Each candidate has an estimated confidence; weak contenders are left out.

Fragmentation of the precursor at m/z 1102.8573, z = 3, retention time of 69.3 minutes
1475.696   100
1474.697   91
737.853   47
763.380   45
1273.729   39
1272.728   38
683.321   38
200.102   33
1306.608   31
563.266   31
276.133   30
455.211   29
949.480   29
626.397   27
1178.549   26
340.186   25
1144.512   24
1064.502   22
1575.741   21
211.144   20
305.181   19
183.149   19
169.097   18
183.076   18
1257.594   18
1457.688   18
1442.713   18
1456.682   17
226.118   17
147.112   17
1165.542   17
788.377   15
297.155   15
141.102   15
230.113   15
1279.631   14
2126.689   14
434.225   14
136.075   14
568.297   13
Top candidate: AQPLEDLDGFQELFQTPAGANDSVTVEESAK - 0.90
Modifications: none; Molecular formula: C143H220N36O54; Theoretical neutral mass: 3305.5576 Da; Mass error: -2.3 ppm; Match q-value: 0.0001; Organism: Mus musculus
Peak annotations: [(141.102, "int(PA-28)"), (147.112, "y1"), (169.097, "int(PA)"), (183.076, "b2-17"), (183.149, "int(PL-28)"), (200.102, "b2"), (211.144, "int(PL)"), (226.118, "int(QP)"), (230.113, "int(QT)"), (276.133, "int(FQ)"), (297.155, "b3"), (305.181, "y3"), (340.186, "int(PLE)"), (434.225, "y4"), (455.211, "int(PLED)"), (563.266, "y5"), (568.297, "int(PLEDL)"), (683.321, "int(PLEDLD)"), (737.853, "y15^2"), (763.380, "y7"), (788.377, "y16^2"), (949.480, "y9"), (1064.502, "y10"), (1178.549, "y11"), (1306.608, "y13"), (1456.682, "b13"), (1457.688, "b13 iso1"), (1474.697, "y15"), (1475.696, "y15 iso1"), (1575.741, "y16")]

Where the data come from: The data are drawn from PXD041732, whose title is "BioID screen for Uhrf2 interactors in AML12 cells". Derived from Mus musculus. The sample: strain: AML12; material: hepatocyte cell line cells; genotype: doxycycline-inducible Uhrf2-BioID; treatment: doxycycline + MG-132; dose: doxycycline 10 ug/ml, MG-132 5 uM; medium: DMEM, 10% FBS, 1% penicillin/streptomycin, 50 uM biotin; extract: streptavidin pull-down of biotinylated proteins. The proteins were cleaved with trypsin. Tandem mass spectra were obtained on Q Exactive HF.